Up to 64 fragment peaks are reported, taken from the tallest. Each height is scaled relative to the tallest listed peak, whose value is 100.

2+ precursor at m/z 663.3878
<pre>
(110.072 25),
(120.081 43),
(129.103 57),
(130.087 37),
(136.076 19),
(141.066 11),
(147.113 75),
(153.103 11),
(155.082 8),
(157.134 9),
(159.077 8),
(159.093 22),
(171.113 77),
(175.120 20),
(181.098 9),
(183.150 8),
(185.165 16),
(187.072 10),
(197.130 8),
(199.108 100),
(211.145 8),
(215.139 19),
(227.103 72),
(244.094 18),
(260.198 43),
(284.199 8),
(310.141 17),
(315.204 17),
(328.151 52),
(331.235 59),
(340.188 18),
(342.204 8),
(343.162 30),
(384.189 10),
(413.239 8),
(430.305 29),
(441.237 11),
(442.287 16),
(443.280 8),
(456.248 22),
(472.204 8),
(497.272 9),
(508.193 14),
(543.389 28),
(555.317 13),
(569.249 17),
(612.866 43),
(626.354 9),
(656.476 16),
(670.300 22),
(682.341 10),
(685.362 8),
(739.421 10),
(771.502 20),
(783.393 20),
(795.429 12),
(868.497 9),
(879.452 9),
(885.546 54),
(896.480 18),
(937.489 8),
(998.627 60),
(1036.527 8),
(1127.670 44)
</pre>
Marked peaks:
147.113,y1 +K
260.198,y2 +L
331.235,y3 +A
430.305,y4 +V
543.389,y5 +L
656.476,y6 +I
771.502,y7 +D
885.546,y8 +N
443.280,y8²⁺
998.627,y9 +L
1127.670,y10 +E
612.866,y11²⁺ +P
199.108,b2 +TP
328.151,b3 +E
441.237,b4 +L
670.300,b6 +ND
783.393,b7 +I
896.480,b8 +L
129.103,y1-H2O
130.087,y1-NH3
181.098,b2-H2O
310.141,b3-H2O
879.452,b8-NH3
171.113,a2
413.239,a4
227.103,int. PE
284.199,int. LVA
340.188,int. PEL
342.204,int. DIL
343.162,int. LND
456.248,int. LNDI
472.204,int. ELND
682.341,int. PELNDI
Candidates, best first:
1) TPELNDILVALK	very high
Molecular formula: C60H104N14O19
Precursor error: +0.6 ppm
Share of listed intensity explained: 72%
Backbone bonds with an ion: 11 of 11
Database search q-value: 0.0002
Precursor neutral mass: 1324.761 Da

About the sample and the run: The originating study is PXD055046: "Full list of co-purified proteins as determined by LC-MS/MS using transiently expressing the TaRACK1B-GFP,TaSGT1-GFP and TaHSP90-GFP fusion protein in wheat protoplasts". Sample: Triticum aestivum. Conditions of this sample: material: protoplasts; genotype: transient expression of TaSGT1-GFP; treatment: bait TaSGT1-GFP; time: 16 h after transfection; extract: immunoprecipitation eluate. The peptides come from proteins digested with trypsin. Note that fragmentation was by HCD.